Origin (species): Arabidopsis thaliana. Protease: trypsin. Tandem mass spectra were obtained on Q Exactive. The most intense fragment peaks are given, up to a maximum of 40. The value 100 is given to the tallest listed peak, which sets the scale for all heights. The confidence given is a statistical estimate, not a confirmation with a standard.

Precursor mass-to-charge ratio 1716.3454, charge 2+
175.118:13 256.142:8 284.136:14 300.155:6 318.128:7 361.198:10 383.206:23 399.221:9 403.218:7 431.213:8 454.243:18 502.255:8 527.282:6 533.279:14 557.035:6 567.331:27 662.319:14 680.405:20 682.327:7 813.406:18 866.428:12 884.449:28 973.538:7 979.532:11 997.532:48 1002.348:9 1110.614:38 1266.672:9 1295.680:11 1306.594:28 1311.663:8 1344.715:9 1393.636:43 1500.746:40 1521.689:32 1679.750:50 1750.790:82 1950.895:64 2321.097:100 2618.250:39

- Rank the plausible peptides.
    TTDIPWVALIGQSVSIASAQSGGSENSLETAWR (prob. 0.90)

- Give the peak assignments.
  1750.790 y17
1950.895 y19
1679.750 y16
997.532 b9
1393.636 y13
1110.614 b10
1521.689 y14
884.449 b8
1306.594 y12
383.206 internal-PWV
680.405 internal-PWVALI
454.243 internal-PWVA
813.406 b7
533.279 y4
284.136 internal-PW
662.319 y5
175.118 y1
866.428 b8-H2O
1295.680 b12
979.532 b9-H2O
361.198 y2
431.213 b4
256.142 internal-PW-CO
318.128 b3
403.218 a4

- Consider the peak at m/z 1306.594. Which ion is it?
  m/z 1306.594 is due to y12, that is, the last 12 residues (GGSENSLETAWR), charge 1+.

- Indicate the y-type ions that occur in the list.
  y1, y2, y4, y5, y12, y13, y14, y16, y17 and y19.

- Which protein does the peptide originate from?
  Dynamin-2B (DRP2B, Q9LQ55), residues 231 to 263; number of other genes with the same peptide: 3.

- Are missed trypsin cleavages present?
  There are none.